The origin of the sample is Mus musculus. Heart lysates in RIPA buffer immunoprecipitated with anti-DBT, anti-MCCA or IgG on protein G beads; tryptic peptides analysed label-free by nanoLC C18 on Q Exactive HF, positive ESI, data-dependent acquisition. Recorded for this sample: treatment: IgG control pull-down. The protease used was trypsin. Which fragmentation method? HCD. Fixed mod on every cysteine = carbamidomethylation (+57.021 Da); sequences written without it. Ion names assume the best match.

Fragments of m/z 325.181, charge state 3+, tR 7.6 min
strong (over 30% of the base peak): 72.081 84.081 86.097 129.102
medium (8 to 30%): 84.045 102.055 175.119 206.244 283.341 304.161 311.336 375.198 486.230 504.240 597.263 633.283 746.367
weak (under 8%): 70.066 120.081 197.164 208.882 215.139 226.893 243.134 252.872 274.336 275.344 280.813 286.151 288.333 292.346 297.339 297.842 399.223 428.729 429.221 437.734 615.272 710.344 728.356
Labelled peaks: 175.119 [y1]; 304.161 [y2]; 375.198 [y3]; 504.240 [y4]; 746.367 [y6]; 286.151 [y2-H2O]; 486.230 [y4-H2O]; 728.356 [y6-H2O]; 215.139 [internal EI-CO]; 243.134 [internal EI]; 72.081 [imm(V)]; 84.045 [imm(E-H2O)]; 84.081 [imm(K-NH3)]; 86.097 [imm(L/I)]; 102.055 [imm(E)]
Best match: KVEIEAER
Match probability: 0.95
Modified residues: none; Chemical formula: C41H72N12O15; Bond coverage: 5 of 7; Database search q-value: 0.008; Protein match: Chromodomain-helicase-DNA-binding protein 7 (Chd7, A2AJK6); Taxon: Mus musculus; Neutral mass: 972.521 Da; Stretches of unproven order: K1-V2, E3-I4